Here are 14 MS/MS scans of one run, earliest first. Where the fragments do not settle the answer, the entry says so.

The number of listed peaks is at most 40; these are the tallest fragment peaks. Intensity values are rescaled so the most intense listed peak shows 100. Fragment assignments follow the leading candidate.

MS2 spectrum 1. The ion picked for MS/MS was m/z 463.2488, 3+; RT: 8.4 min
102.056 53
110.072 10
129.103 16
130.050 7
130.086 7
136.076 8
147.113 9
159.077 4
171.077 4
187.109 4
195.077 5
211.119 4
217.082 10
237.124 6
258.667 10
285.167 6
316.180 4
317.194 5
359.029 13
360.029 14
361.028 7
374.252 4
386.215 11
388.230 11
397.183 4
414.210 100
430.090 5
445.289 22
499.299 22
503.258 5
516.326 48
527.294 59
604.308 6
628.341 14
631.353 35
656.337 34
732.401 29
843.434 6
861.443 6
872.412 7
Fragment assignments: 147.113 is y1 +K, 374.252 is y3 +RA, 445.289 is y4 +A, 516.326 is y5 +A, 258.667 is y5++, 631.353 is y6 +D, 316.180 is y6++, 732.401 is y7 +T, 861.443 is y8 +E, 285.167 is b3 +RAG, 414.210 is b4 +E, 527.294 is b5 +L, 656.337 is b6 +E, 872.412 is b8 +TD, 129.103 is y1-H2O, 130.086 is y1-NH3, 499.299 is y5-NH3, 843.434 is y8-H2O, 211.119 is b2-NH3, 397.183 is b4-NH3, 386.215 is a4, 628.341 is a6, 217.082 is internal TD, 102.056 is immonium E
Match: RAGELETDAARAK
Certainty: 99%
Calculated monoisotopic mass: 1386.7215 Da; Cleavages seen: 9 of 12

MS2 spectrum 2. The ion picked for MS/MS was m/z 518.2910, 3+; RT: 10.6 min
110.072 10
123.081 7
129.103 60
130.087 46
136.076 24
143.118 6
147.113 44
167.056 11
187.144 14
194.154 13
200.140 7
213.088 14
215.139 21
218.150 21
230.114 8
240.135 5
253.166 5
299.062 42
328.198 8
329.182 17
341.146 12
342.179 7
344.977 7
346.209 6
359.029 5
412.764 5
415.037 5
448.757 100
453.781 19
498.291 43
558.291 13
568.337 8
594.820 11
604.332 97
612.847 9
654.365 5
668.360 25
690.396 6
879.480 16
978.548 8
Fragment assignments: 147.113 is y1 +K, 218.150 is y2 +A, 346.209 is y3 +Q, 558.291 is y5 +PD, 329.182 is y6++ +V, 448.757 is b8++, 498.291 is b9++ +V, 604.332 is b11++ +PD, 668.360 is b12++ +Q, 129.103 is y1-H2O, 130.087 is y1-NH3, 200.140 is y2-H2O, 328.198 is y3-H2O, 253.166 is b2-NH3, 879.480 is b8-NH3, 978.548 is b9-NH3, 213.088 is internal PD, 341.146 is internal PDQ
Match: LRVRANADVPDQAK
Certainty: 90%
Calculated monoisotopic mass: 1551.8481 Da; Cleavages seen: 5 of 13

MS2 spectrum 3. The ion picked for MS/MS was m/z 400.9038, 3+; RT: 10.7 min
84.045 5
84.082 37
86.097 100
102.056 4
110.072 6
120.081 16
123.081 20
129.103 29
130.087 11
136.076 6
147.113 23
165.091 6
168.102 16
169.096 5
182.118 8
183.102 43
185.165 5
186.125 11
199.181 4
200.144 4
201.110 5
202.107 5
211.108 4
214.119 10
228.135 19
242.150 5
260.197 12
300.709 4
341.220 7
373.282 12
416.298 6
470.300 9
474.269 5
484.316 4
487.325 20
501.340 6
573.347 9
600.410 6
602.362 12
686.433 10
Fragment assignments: 147.113 is y1 +K, 416.298 is y3 +LR, 602.362 is y5 +GE, 129.103 is y1-H2O, 130.087 is y1-NH3, 84.045 is immonium E-H2O, 84.082 is immonium K-NH3, 86.097 is immonium L/I, 102.056 is immonium E
Match: KEEVLGELRK
Certainty: 90%
Calculated monoisotopic mass: 1199.6874 Da; Cleavages seen: 3 of 9

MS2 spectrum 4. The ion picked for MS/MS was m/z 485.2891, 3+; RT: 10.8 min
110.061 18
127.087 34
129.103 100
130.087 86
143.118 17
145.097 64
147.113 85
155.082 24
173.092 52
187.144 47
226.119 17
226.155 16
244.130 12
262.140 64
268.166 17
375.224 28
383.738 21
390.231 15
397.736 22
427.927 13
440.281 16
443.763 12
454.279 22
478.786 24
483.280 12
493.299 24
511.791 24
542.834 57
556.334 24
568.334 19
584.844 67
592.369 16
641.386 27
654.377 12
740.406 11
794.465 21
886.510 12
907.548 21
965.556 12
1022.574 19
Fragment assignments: 147.113 is y1 +K, 262.140 is y2 +D, 375.224 is y3 +L, 886.510 is y8, 443.763 is y8++, 556.334 is y10++ +PK, 584.844 is y11++ +G, 390.231 is y11+++, 641.386 is y12++ +L, 427.927 is y12+++, 173.092 is b2 +AT, 654.377 is b13++, 129.103 is y1-H2O, 130.087 is y1-NH3, 244.130 is y2-H2O, 155.082 is b2-H2O, 268.166 is b3-H2O, 145.097 is a2, 226.155 is internal PK
Match: ATLGPKGRNAILDK
Certainty: 99%
Calculated monoisotopic mass: 1452.8413 Da; Cleavages seen: 7 of 13

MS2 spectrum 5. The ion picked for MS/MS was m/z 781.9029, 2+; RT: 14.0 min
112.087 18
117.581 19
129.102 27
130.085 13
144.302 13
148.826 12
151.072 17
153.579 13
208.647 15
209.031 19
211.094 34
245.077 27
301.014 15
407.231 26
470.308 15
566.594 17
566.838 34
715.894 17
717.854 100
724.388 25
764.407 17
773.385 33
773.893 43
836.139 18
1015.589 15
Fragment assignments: 407.231 is y3 +PYK, 764.407 is y6 +SNR, 566.838 is y9++ +RIV, 724.388 is y12++ +EAD, 245.077 is b2 +DE, 129.102 is y1-H2O, 130.085 is y1-NH3, 773.385 is prec-NH3++, 112.087 is immonium R-NH3, 773.893 is prec-NH3++ isotope
Match: DEADRIVSNRPYK
Certainty: 90%
Calculated monoisotopic mass: 1561.7849 Da; Cleavages seen: 5 of 12

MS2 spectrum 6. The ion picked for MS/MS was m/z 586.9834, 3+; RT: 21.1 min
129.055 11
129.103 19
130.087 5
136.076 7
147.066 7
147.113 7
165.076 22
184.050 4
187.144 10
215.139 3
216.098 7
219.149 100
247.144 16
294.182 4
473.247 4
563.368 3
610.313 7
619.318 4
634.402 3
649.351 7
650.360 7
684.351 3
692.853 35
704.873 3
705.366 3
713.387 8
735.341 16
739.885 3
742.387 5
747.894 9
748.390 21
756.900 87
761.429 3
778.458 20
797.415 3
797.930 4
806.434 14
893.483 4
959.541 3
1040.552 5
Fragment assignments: 147.113 is y1 +K, 294.182 is y2 +F, 563.368 is y4 +LR, 634.402 is y5 +A, 778.458 is y7 +GS, 893.483 is y8 +D, 1040.552 is y9 +F, 649.351 is y11++ +TR, 713.387 is y12++ +Q, 756.900 is y13++ +S, 806.434 is y14++ +V, 247.144 is b2 +FV, 129.103 is y1-H2O, 130.087 is y1-NH3, 761.429 is y7-NH3, 704.873 is y12-NH3++, 747.894 is y13-H2O++, 748.390 is y13-NH3++, 219.149 is a2, 216.098 is internal SQ, 473.247 is internal SQTR
Match: FVSQTRFDGSALRFK
Certainty: 99%
Calculated monoisotopic mass: 1757.9213 Da; Cleavages seen: 11 of 14

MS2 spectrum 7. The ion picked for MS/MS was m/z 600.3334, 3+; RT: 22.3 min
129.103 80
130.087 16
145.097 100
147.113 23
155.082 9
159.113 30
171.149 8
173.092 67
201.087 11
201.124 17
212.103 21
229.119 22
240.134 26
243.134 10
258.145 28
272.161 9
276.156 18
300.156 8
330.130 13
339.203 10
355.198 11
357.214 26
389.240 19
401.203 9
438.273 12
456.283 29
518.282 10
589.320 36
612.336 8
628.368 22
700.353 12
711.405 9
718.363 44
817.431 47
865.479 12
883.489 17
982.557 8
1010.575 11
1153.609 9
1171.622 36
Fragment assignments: 147.113 is y1 +K, 276.156 is y2 +E, 389.240 is y3 +L, 518.282 is y4 +E, 589.320 is y5 +A, 718.363 is y6 +E, 817.431 is y7 +V, 1171.622 is y11, 173.092 is b2 +TA, 272.161 is b3 +V, 401.203 is b4 +E, 628.368 is b6 +KV, 883.489 is b9 +PGT, 982.557 is b10 +V, 129.103 is y1-H2O, 130.087 is y1-NH3, 258.145 is y2-H2O, 700.353 is y6-H2O, 1153.609 is y11-H2O, 155.082 is b2-H2O, 865.479 is b9-H2O, 145.097 is a2, 201.087 is internal EA, 201.124 is internal TV, 229.119 is internal VE, 243.134 is internal EL, 300.156 is internal AVE, 330.130 is internal EAE, 339.203 is internal VEK-H2O, 355.198 is internal VPGT, 357.214 is internal VEK, 456.283 is internal VEKV
Match: TAVEKVPGTVVEAELEK
Certainty: 99%
Calculated monoisotopic mass: 1797.9724 Da; Cleavages seen: 12 of 16

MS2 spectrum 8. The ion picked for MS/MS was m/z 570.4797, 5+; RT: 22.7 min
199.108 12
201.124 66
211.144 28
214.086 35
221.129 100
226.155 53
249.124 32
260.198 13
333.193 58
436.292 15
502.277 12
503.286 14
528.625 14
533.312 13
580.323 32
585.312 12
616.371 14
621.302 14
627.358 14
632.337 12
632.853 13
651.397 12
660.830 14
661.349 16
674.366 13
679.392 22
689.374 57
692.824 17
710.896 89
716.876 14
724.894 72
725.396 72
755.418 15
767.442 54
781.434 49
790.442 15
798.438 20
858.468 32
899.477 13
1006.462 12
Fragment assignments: 333.193 is y2 +WK, 533.312 is y4 +SI, 798.438 is y6 +HQ, 899.477 is y7 +T, 692.824 is y12++, 201.124 is b2 +TV, 660.830 is y12-CH4SO++
Match: TVTFM(+15.99)PKPIFGDNGSGM(+15.99)HTHQSIWK
Certainty: 90%
Calculated monoisotopic mass: 2847.3473 Da; Cleavages seen: 6 of 24

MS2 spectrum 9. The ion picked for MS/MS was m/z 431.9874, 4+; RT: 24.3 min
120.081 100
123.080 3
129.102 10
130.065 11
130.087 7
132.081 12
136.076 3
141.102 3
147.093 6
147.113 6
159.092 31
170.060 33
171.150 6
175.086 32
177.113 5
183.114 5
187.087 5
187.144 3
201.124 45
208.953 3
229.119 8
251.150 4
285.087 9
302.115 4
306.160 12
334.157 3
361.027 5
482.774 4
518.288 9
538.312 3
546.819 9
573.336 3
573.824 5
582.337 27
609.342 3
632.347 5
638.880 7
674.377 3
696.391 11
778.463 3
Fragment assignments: 147.113 is y1 +K, 778.463 is y6, 546.819 is y9++ +TGR, 582.337 is y10++ +A, 638.880 is y11++ +L, 696.391 is y12++ +D, 334.157 is b2 +FW, 129.102 is y1-H2O, 130.087 is y1-NH3, 538.312 is y9-NH3++, 573.336 is y10-H2O++, 573.824 is y10-NH3++, 306.160 is a2, 201.124 is internal DL-CO, 229.119 is internal DL, 302.115 is internal WD, 120.081 is immonium F, 159.092 is immonium W
Match: FWDLATGRNFRTLK
Certainty: 90%
Calculated monoisotopic mass: 1723.9158 Da; Cleavages seen: 6 of 13

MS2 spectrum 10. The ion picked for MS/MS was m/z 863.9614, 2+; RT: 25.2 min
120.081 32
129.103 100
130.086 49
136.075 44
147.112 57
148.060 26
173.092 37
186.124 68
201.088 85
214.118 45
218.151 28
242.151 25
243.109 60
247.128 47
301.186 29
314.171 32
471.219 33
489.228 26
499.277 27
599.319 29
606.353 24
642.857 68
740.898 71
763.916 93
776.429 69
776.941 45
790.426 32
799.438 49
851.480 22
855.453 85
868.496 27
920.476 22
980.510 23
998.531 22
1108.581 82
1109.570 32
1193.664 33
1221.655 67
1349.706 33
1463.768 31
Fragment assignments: 148.060 is y1 +E, 247.128 is y2 +V, 489.228 is y4 +QN, 642.857 is y10++, 763.916 is y12++ +LE, 201.088 is b2 +AE, 314.171 is b3 +L, 599.319 is b5 +ER, 868.496 is b7 +IR, 499.277 is b8++ +E, 740.898 is b12++, 790.426 is b13++ +V, 471.219 is y4-H2O, 851.480 is b7-NH3, 980.510 is b8-NH3, 1108.581 is b9-NH3, 1221.655 is b10-NH3, 1349.706 is b11-NH3, 1463.768 is b12-NH3, 173.092 is a2, 855.453 is prec-NH3++, 186.124 is internal NV-CO, 214.118 is internal NV, 242.151 is internal QI, 243.109 is internal QN
Match: AELERIREQIQNVE
Certainty: 99%
Calculated monoisotopic mass: 1725.9010 Da; Cleavages seen: 9 of 13

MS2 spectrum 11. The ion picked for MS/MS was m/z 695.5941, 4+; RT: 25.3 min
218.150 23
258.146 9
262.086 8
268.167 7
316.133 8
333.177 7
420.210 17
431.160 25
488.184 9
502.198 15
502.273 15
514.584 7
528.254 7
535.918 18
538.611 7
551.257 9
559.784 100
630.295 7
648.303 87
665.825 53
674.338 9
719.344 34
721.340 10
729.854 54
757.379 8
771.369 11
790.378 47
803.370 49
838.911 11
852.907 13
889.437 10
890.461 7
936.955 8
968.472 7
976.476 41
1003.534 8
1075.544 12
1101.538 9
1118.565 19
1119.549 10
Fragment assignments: 218.150 is y2 +AK, 333.177 is y3 +D, 420.210 is y4 +S, 648.303 is y6 +PM, 719.344 is y7 +A, 790.378 is y8 +A, 976.476 is y10 +SV, 1075.544 is y11 +V, 1003.534 is b8, 502.273 is b8++, 1118.565 is b9 +D, 559.784 is b9++, 665.825 is b11++ +PD, 729.854 is b12++ +Q, 803.370 is b13++ +M(+15.99), 535.918 is b13+++, 852.907 is b14++ +V, 630.295 is y6-H2O, 1101.538 is b9-NH3, 721.340 is b12-NH3++, 936.955 is b16-H2O++, 258.146 is internal SVA, 316.133 is internal PMS, 431.160 is internal PMSD, 488.184 is internal PDQM(+15.99), 502.198 is internal PMSDA
Match: REGIRYLDDPDQM(+15.99)VVSVAAPMSDAK
Certainty: 99%
Calculated monoisotopic mass: 2778.3317 Da; Cleavages seen: 13 of 24

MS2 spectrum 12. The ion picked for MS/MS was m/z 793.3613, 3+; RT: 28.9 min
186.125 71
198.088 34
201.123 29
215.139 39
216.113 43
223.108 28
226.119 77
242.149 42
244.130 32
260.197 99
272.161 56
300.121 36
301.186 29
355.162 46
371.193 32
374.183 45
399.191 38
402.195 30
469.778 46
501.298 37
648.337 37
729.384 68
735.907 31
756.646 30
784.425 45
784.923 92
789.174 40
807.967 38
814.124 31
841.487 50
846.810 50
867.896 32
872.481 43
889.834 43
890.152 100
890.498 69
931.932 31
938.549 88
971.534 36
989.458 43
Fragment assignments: 260.197 is y2 +LK, 648.337 is y5-NH3, 198.088 is b3-H2O
Match: GTGWDKDFEERDNYEEFLK
Certainty: 60%
Other contenders: anything else, 40%

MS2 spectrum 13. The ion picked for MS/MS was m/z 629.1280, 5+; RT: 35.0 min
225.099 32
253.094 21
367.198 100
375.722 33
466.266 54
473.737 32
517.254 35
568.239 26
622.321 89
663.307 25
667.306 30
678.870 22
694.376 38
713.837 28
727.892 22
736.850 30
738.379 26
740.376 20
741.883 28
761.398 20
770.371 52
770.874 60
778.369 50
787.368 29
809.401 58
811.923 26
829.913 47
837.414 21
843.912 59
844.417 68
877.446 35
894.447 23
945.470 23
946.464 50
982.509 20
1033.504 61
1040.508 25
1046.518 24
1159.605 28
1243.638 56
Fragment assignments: 367.198 is y3 +YGK, 466.266 is y4 +V, 694.376 is y6 +EV, 809.401 is y7 +D, 946.464 is y8 +H, 473.737 is y8++, 1033.504 is y9 +S, 517.254 is y9++, 1243.638 is y11 +PL, 622.321 is y11++, 678.870 is y12++ +L, 1159.605 is b9, 770.371 is b12++ +HEN, 843.912 is b13++ +F, 761.398 is b6-NH3, 225.099 is internal SH, 253.094 is internal HD, 770.874 is b12++ isotope, 844.417 is b13++ isotope
Match: LTFRM(+15.99)LYAFHENFVLPLSHDEVVYGK
Certainty: 90%
Calculated monoisotopic mass: 3140.5794 Da; Cleavages seen: 11 of 25

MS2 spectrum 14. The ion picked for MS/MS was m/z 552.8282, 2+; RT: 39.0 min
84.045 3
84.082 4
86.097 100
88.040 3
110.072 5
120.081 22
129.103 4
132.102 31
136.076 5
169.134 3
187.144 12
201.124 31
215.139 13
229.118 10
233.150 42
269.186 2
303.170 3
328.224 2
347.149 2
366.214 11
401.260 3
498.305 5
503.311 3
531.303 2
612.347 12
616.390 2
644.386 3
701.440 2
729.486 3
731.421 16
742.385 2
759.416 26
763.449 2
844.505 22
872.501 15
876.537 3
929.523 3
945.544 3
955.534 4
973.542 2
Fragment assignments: 132.102 is y1 +L, 233.150 is y2 +T, 763.449 is y6, 876.537 is y7 +L, 229.118 is b2 +DL, 498.305 is b4 +LR, 612.347 is b5 +N, 759.416 is b6 +F, 872.501 is b7 +L, 973.542 is b8 +T, 215.139 is y2-H2O, 328.224 is y3-H2O, 742.385 is b6-NH3, 955.534 is b8-H2O, 88.040 is a1, 201.124 is a2, 731.421 is a6, 844.505 is a7, 531.303 is internal LRNF, 86.097 is immonium L/I, 120.081 is immonium F
Match: DLLRNFLTL
Certainty: 99%
Calculated monoisotopic mass: 1103.6339 Da; Cleavages seen: 7 of 8

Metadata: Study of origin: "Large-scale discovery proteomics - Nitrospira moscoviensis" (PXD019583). Origin (species): Nitrospira moscoviensis. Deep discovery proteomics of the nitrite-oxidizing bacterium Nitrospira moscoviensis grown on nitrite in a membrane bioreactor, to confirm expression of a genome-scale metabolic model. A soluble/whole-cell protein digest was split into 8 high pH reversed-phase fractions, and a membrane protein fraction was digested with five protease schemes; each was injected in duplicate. The sample: strain: M-1; genome: NZ_CP011801.1; material: cells; medium: NOB mineral salts medium with nitrite; setting: membrane bioreactor, steady state; extract: membrane protein fraction (DDM solubilised). Proteolysis: trypsin. These spectra were measured on Q Exactive.